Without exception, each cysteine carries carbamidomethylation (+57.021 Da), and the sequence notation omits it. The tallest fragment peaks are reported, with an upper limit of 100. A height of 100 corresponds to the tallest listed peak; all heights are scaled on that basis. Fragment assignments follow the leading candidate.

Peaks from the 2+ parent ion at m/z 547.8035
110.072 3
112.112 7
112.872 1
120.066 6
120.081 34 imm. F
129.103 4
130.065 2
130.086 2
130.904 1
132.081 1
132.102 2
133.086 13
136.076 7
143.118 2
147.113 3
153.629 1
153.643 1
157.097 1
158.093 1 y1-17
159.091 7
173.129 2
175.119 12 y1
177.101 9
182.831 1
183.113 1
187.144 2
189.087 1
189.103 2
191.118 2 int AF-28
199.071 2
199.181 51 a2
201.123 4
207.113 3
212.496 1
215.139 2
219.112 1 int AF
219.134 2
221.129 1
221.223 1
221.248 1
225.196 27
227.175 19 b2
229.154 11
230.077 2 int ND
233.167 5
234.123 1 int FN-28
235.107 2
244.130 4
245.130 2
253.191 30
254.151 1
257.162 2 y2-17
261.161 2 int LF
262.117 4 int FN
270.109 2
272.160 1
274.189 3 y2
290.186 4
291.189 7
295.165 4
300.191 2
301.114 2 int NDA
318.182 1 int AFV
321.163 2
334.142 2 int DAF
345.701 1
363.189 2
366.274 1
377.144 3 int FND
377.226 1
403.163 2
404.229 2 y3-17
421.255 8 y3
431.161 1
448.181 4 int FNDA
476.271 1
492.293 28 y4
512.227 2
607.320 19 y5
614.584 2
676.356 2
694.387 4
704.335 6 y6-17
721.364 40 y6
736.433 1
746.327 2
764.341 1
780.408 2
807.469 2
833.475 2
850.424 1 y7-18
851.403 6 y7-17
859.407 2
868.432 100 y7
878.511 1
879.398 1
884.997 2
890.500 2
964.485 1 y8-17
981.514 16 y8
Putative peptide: LLFNDAFVR
Estimated confidence: 99%
Mods: none
Chemical formula: C52H79N13O13
Intensity explained: 61%
Cleavages seen: 8 of 8
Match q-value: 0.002
Protein: Histone demethylase JHD2 (JHD2, P47156)
Position in protein: 575-583
Peptide ends: one end was not made by the enzyme
Residues whose order the peaks leave open: none

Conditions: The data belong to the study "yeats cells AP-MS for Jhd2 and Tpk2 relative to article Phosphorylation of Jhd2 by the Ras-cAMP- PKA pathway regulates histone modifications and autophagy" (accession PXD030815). Sample from Saccharomyces cerevisiae. Sample details: material: affinity-purified protein complexes from cell lysate; medium: YPD rich medium; time: grown to OD600 1.0; extract: anti-FLAG or IgG bead affinity purification, on-bead trypsin digest. The proteins had been digested by trypsin. Instrument: Q Exactive HF, HCD.